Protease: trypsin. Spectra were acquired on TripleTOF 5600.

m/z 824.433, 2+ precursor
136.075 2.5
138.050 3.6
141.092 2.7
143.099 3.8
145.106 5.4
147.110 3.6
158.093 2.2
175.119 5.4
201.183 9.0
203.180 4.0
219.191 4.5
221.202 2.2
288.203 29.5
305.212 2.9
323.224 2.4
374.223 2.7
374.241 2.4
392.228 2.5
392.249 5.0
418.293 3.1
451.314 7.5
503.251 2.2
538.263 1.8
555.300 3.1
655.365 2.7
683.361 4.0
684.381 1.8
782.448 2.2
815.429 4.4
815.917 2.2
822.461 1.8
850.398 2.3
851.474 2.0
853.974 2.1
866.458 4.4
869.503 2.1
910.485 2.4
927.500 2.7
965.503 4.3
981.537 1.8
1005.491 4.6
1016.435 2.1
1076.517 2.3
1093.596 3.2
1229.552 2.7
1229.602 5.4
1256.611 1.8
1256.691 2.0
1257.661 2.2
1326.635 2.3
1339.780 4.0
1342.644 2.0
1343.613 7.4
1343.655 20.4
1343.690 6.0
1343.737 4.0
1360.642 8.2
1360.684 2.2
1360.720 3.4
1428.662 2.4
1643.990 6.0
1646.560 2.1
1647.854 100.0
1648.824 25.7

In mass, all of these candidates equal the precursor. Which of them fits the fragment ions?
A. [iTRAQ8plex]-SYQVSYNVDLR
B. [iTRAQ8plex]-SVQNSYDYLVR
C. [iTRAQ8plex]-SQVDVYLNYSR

Candidate A, [iTRAQ8plex]-SYQVSYNVDLR.

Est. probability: 99%
Interpreted peaks: imm. Y 136.08, y1-NH3 158.09, y1 175.12, y2 288.20, cleaved tag 305.21, b1 392.25, b2 555.30, a3 655.37, b3 683.36, b4 782.45, precursor-H2O^2+ 815.43, precursor-NH3^2+ 815.92, y8 965.50, y9-NH3 1076.52, y10 1256.61, b9-H2O 1342.64, b9-NH3 1343.66, b9 1360.68, precursor 1647.85